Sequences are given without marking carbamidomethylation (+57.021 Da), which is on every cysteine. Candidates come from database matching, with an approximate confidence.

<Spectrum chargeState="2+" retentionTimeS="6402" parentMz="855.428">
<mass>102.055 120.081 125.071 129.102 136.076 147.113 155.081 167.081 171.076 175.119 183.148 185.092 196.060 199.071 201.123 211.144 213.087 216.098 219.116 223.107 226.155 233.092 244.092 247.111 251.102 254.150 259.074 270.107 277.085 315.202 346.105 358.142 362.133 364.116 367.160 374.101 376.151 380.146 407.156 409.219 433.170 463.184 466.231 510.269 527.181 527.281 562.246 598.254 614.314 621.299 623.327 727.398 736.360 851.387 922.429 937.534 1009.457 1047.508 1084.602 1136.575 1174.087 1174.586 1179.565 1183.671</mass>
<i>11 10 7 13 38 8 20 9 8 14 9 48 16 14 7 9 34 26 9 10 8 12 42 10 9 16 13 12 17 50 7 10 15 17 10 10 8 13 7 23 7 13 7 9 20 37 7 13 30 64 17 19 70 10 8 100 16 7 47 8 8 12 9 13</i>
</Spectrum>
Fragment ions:
- y(1) +K, 147.113
- y(3) +PA, 315.202
- y(5) +PD, 527.281
- y(6) +S, 614.314
- y(7) +L, 727.398
- y(9) +PI, 937.534
- y(10) +F, 1084.602
- y(11) +V, 1183.671
- b(2) +YS, 251.102
- b(3) +E, 380.146
- b(4) +M(ox), 527.181
- y(1)-H2O, 129.102
- y(2)-NH3, 201.123
- b(2)-H2O, 233.092
- b(3)-H2O, 362.133
- b(4)-CH4SO, 463.184
- b(5)-CH4SO, 562.246
- a(2), 223.107
- internal SEM(ox)-H2O, 346.105
- internal EM(ox)V-H2O, 358.142
- internal SEM(ox), 364.116
- internal EM(ox)V, 376.151
- Imm-E, 102.055
- Imm-F, 120.081
- Imm-Y, 136.076
Match: YSEM(ox)VFPILSPDPAK (prob. 99%)
Molecular formula: C79H120N16O24S
Theoretical neutral mass: 1708.8382 Da
Explained intensity: 44%
Order taken from the database: Y1-S2, P7-I8, P11-D12, P13-A14

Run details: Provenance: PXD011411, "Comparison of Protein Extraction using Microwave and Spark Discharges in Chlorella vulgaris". The sample comes from Chlorella vulgaris. Pellets bead-homogenised in TRIS/NaCl/TCEP buffer with CHAPS rinse; acetone precipitation, TCEP reduction, iodoacetamide alkylation, trypsin digestion, C18 stage-tip desalting; nano-LC reversed-phase C18 245 min gradient on Q Exactive, DDA Top10 HCD, label-free. The sample: material: whole cells; treatment: spark discharge; extract: pellet; time: directly processed. The protease here was trypsin. How were the spectra acquired? On Q Exactive, using HCD.